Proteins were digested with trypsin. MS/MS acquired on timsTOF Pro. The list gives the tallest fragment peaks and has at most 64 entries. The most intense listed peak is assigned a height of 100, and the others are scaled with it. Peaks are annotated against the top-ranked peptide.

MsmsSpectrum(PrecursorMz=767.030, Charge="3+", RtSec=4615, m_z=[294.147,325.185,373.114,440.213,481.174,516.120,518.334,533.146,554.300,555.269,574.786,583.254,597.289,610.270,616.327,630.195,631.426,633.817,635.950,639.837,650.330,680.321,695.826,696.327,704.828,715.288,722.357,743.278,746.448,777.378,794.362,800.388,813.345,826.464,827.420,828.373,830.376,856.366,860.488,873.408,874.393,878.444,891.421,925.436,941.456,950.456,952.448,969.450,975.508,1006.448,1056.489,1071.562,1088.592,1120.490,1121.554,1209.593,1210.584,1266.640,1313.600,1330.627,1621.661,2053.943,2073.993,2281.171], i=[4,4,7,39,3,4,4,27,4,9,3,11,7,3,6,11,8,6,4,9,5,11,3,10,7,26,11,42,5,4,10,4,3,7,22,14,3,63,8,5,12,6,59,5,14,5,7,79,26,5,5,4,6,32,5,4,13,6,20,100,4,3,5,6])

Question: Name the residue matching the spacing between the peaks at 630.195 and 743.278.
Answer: A difference of 113.083 is observed; it matches leucine or isoleucine (L/I), residue mass 113.084.

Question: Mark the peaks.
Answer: y_2+ +M(ox)K 294.15, y_6+ 680.32, y_7+ +N 794.36, y_8+ +P 891.42, y_9+ +D 1006.45, y_10+ +N 1120.49, y_12+ +PL 1330.63, y_13++ +L 722.36, b_3+ +C(cam)PD 373.11, b_4+ +C(cam) 533.15, b_5+ +P 630.20, b_6+ +I 743.28, b_7+ +L 856.37, b_8+ +L 969.45, y_6-CH4SO+ 616.33, y_8-CH4SO+ 827.42, y_8-H2O+ 873.41, y_8-NH3+ 874.39, y_10-CH4SO+ 1056.49, y_12-NH3+ 1313.60, a_6+ 715.29, a_7+ 828.37, a_8+ 941.46, internal PLN 325.19, internal PLND 440.21, internal PDC(cam)PI 583.25

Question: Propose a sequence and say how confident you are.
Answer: C(cam)PDC(cam)PILLPLNDPNGLESM(ox)K, probability 99%

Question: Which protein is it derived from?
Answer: Alpha-2-HS-glycoprotein 1 (A0A8C1RC38, Cyprinus carpio), residues 145 to 164 (shared; other genes: 2).

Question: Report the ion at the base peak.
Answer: Peak m/z 1330.627 -> y_12+: the last 12 residues (PLNDPNGLESMK), charge 1+.